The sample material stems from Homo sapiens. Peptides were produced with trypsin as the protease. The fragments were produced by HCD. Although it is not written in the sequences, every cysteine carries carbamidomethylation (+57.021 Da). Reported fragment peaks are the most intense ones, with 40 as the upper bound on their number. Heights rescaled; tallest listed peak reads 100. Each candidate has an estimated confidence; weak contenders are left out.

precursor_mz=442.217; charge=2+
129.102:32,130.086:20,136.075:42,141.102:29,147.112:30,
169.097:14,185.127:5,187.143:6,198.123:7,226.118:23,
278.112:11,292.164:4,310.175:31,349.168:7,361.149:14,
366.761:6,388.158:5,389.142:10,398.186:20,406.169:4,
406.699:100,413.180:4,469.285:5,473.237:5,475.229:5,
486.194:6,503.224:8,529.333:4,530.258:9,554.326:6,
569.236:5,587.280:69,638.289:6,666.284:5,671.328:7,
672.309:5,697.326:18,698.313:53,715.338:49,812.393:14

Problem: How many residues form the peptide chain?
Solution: 8 residues in total.

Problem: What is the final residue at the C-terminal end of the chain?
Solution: Lysine (K).

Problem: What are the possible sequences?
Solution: APQGGYYK
Confidence in the match: secure, 99%

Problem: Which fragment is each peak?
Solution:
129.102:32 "y1-H2O",130.086:20 "y1-NH3",136.075:42 "immonium Y",141.102:29 "a2",147.112:30 "y1",
169.097:14 "b2",185.127:5 "unknown",187.143:6 "unknown",198.123:7 "internal PQ-CO",226.118:23 "internal PQ",
278.112:11 "internal GGY",292.164:4 "y2-H2O",310.175:31 "y2",349.168:7 "unknown",361.149:14 "unknown",
366.761:6 "unknown",388.158:5 "unknown",389.142:10 "unknown",398.186:20 "y7-NH3(2+)",406.169:4 "internal QGGY",
406.699:100 "y7(2+)",413.180:4 "unknown",469.285:5 "unknown",473.237:5 "y3",475.229:5 "unknown",
486.194:6 "unknown",503.224:8 "internal PQGGY",529.333:4 "unknown",530.258:9 "y4",554.326:6 "unknown",
569.236:5 "unknown",587.280:69 "y5",638.289:6 "unknown",666.284:5 "internal PQGGYY",671.328:7 "unknown",
672.309:5 "unknown",697.326:18 "unknown",698.313:53 "y6-NH3",715.338:49 "y6",812.393:14 "y7"

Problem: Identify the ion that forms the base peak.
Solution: m/z 406.699 is identified as y7(2+), representing the last 7 residues (PQGGYYK), charge 2+.

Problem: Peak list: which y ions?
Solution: y1, y2, y3, y4, y5, y6 and y7.

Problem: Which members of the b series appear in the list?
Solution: b2.